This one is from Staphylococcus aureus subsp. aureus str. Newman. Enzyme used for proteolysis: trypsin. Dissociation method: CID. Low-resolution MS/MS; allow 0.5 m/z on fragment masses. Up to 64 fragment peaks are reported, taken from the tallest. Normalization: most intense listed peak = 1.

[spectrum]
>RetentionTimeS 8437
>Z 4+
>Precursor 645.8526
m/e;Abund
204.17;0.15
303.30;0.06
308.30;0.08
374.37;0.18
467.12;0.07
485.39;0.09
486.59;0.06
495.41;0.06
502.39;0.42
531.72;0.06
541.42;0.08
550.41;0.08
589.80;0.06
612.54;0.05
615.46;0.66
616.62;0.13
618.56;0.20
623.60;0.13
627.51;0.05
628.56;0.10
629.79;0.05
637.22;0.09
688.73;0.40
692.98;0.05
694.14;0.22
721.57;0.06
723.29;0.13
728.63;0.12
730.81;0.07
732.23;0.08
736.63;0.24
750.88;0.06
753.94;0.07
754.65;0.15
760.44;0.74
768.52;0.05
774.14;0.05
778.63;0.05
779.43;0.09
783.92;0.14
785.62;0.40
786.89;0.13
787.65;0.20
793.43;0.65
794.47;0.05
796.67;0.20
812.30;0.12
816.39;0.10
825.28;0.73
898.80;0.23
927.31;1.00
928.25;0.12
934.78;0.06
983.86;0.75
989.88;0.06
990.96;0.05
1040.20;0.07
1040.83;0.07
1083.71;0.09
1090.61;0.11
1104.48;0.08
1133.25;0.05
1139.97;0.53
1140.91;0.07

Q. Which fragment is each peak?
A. 927.31 b17²⁺, 983.86 b18²⁺, 825.28 b15²⁺, 615.46 y6, 793.43 b22³⁺, 1139.97 b21²⁺, 502.39 y5, 688.73 b12²⁺, 785.62 y8, 736.63 b20³⁺, 898.80 b16²⁺, 694.14 b19³⁺, 787.65 b14-H2O²⁺, 796.67 b14²⁺, 618.56 b17³⁺, 374.37 y4, 204.17 y2, 616.62 y6 isotope, 812.30 b23³⁺, 728.63 y7, 485.39 y5-NH3, 541.42 b5, 1104.48 b20²⁺, 732.23 b13²⁺, 308.30 y6²⁺, 1040.20 b19²⁺, 303.30 y3, 495.41 y10²⁺, 768.52 y8-NH3

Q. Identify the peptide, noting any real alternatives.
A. VKVDVKDYDTLVSEGFGLLQAVGK
Est. probability: 0.99
Lower-ranked matches: none found

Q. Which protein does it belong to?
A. Probable cytosol aminopeptidase (ampA, A0A0H3K700), residues 208 to 231.

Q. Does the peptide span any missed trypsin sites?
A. Yes, 2; the enzyme did not cut after K2 and K6.

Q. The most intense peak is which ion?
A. At m/z 927.31: b17²⁺, corresponding to the first 17 residues (VKVDVKDYDTLVSEGFG), charge 2+.

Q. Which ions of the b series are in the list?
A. b5, b12, b13, b14, b15, b16, b17, b18, b19, b20, b21, b22 and b23.